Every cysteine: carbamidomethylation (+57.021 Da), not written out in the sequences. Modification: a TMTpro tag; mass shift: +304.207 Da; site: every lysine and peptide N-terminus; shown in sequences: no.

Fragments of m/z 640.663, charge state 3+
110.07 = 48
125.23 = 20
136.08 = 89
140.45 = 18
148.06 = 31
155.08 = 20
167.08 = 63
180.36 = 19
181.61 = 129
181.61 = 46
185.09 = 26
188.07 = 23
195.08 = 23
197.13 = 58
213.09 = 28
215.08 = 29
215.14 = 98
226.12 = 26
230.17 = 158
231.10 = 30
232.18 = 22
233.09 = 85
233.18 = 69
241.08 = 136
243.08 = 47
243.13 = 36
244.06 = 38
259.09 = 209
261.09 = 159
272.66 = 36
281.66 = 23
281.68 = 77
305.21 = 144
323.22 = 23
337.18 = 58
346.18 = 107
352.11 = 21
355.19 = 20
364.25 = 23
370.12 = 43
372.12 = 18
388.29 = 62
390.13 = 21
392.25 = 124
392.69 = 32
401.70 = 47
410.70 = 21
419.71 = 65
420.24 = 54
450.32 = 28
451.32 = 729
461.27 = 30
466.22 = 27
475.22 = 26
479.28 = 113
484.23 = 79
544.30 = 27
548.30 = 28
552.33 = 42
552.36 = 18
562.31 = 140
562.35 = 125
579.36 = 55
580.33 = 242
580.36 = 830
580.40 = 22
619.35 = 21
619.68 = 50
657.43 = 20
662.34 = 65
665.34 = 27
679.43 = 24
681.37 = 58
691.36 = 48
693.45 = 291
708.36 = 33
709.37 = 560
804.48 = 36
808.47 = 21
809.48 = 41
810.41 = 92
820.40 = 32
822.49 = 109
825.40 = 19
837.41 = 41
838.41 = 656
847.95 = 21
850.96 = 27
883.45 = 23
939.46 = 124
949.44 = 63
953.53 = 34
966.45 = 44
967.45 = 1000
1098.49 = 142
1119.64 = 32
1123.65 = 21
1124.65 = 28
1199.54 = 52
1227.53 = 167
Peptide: SSTEEEMEIEK 99%
Mods: only the fixed ones; Chemical formula: C68[13C]14H136N14[15N]4O31S; Calculated mass: 1918.9691 Da; Explained intensity: 74%; Bonds covered: 10 of 10; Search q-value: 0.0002; Protein: Golgin subfamily B member 1 (GOLGB1, Q14789); Species: Homo sapiens; Residues the ladder does not order: none
Assigned peaks: {"213.09": "int TE-H2O", "215.14": "int EI-CO", "231.10": "int TE", "233.09": "int EM-CO", "241.08": "int EE-H2O", "243.08": "int EM-H2O", "243.13": "int EI", "259.09": "int EE", "261.09": "int EM", "281.68": "y2-H2O++", "305.21": "whole tag", "364.25": "a1", "372.12": "int EEM-H2O", "390.13": "int EEM", "392.25": "b1", "451.32": "y1", "461.27": "b2-H2O", "479.28": "b2", "552.33": "a3", "562.31": "b3-H2O", "562.35": "y2-H2O", "580.33": "b3", "580.36": "y2", "681.37": "a4", "691.36": "b4-H2O", "693.45": "y3", "709.37": "b4", "804.48": "y4-H2O", "810.41": "a5", "820.40": "b5-H2O", "822.49": "y4", "838.41": "b5", "939.46": "a6", "949.44": "b6-H2O", "953.53": "y5", "967.45": "b6", "1098.49": "b7", "1199.54": "a8", "1227.53": "b8"}

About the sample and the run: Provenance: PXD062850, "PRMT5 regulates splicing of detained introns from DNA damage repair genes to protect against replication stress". Source species: Homo sapiens. Recorded for this sample: material: Merkel cell carcinoma cells. Proteins were proteolysed with trypsin. Fragment spectra were generated by HCD and measured on Orbitrap Eclipse.